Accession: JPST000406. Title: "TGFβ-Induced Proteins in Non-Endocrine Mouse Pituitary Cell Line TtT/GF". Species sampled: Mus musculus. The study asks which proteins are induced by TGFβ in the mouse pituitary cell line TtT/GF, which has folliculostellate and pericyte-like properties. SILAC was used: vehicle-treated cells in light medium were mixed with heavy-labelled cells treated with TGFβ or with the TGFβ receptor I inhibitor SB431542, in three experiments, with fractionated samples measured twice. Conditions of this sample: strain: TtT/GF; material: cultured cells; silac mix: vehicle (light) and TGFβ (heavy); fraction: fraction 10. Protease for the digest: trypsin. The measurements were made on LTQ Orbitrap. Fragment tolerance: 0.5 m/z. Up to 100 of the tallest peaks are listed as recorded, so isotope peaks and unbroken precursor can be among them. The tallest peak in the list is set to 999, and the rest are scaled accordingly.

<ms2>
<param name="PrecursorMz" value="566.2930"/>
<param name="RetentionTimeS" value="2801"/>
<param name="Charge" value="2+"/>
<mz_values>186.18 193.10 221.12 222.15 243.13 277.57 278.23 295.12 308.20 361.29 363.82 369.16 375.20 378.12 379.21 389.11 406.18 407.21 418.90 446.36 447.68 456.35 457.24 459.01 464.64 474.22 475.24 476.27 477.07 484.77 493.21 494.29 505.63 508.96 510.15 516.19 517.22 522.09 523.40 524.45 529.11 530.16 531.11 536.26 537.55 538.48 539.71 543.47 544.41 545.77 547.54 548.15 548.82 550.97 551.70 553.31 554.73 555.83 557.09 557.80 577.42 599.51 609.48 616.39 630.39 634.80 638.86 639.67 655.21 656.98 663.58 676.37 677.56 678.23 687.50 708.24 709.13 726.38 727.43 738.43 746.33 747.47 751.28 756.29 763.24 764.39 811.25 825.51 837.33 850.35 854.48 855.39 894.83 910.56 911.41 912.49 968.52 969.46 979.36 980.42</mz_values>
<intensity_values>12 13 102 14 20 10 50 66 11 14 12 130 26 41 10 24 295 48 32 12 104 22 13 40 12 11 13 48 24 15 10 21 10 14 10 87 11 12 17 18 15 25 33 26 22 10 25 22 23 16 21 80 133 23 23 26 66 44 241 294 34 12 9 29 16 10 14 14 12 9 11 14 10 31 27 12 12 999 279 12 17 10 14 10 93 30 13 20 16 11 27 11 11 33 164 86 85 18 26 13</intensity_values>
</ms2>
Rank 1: YGGQPLFSEK[Label:13C(6)] (confident, 99%)
Modifications: a heavy SILAC label on K10
Calculated mass: 1130.5704 Da
Error: +1.0 ppm
Bonds covered: 7 of 9
Source protein: Heterogeneous nuclear ribonucleoprotein U-like protein 2 (Hnrnpul2, Q00PI9)
Observed mass: 1130.571 Da
Residues the ladder does not order: P5-L6, S8-E9
Interpreted peaks:
mz,ion
369.16,y_3
516.19,y_4
726.38,y_6
854.48,y_7
911.41,y_8
456.35,y_8 2+
968.52,y_9
221.12,b_2
278.23,b_3
406.18,b_4
616.39,b_6
763.24,b_7
979.36,b_9
389.11,b_4-NH3
378.12,a_4
557.09,precursor-H2O 2+
407.21,b_4 M+1
517.22,y_4 M+1
727.43,y_6 M+1
764.39,b_7 M+1
855.39,y_7 M+1
912.49,y_8 M+1
969.46,y_9 M+1
980.42,b_9 M+1